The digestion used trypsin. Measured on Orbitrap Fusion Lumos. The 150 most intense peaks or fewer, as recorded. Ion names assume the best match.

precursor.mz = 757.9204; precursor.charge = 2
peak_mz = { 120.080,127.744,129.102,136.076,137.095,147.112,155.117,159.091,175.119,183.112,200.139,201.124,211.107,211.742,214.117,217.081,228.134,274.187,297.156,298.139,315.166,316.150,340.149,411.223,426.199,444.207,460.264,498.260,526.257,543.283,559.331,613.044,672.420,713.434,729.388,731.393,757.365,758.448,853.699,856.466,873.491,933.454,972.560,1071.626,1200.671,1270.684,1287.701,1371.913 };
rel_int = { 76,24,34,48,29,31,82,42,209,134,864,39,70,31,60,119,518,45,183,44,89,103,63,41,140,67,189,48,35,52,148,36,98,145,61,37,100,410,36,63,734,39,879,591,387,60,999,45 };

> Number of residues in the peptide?
It has 13 residues.

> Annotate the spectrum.
175.119: y1 +R, 274.187: y2 +V, 460.264: y3 +W, 559.331: y4 +V, 672.420: y5 +I, 873.491: y7 +NS, 972.560: y8 +V, 1071.626: y9 +V, 1200.671: y10 +E, 1287.701: y11 +S, 228.134: b2 +NL, 315.166: b3 +S, 444.207: b4 +E, 856.466: y7-NH3, 1270.684: y11-NH3, 211.107: b2-NH3, 297.156: b3-H2O, 298.139: b3-NH3, 426.199: b4-H2O, 200.139: a2, 183.112: internal LS-H2O, 201.124: internal LS, 214.117: internal VN, 217.081: internal SE, 316.150: internal SEV, 159.091: immonium W

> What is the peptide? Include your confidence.
NLSEVVNSIVWVR, probability 0.99

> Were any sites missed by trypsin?
None present.

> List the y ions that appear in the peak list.
y1, y2, y3, y4, y5, y7, y8, y9, y10 and y11.

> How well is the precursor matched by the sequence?
The m/z should be 757.9199 in theory, so the error is +0.6 ppm.